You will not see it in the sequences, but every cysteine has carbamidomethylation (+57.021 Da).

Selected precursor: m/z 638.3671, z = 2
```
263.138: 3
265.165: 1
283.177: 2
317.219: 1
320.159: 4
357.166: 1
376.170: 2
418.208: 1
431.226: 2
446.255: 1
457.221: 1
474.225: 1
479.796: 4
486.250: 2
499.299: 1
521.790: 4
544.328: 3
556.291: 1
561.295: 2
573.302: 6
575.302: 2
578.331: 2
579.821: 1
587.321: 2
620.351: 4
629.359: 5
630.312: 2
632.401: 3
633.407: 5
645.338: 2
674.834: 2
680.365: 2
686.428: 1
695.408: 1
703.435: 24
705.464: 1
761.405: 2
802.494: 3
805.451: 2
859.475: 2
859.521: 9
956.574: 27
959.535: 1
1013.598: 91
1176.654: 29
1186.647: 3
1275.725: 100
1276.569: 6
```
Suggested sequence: VYGPGVAK[+86.0368]TGLK, probability 0.90
Calculated monoisotopic mass: 1274.7234 Da
Error: -3.0 ppm
Matched intensity: 82%
Bonds covered: 8 of 11
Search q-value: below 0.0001
Organism: Mus musculus
Ions assigned: b2 263.138, y3 317.219, b3 320.159, b5 474.225, b6 573.302, y11-18(2+) 579.821, precursor-18(2+) 629.359, y5 632.401, y6 703.435, y7 802.494, y8 859.521, y9 956.574, b9 959.535, y10 1013.598, y11 1176.654, precursor 1275.725

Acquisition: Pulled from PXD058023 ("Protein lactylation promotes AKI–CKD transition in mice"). Derived from Mus musculus. Experimental condition: material: kidney. Proteolysis: trypsin. Spectra from timsTOF Pro. Multiply charged fragments may be listed at their singly charged m/z, since the data were charge-deconvoluted.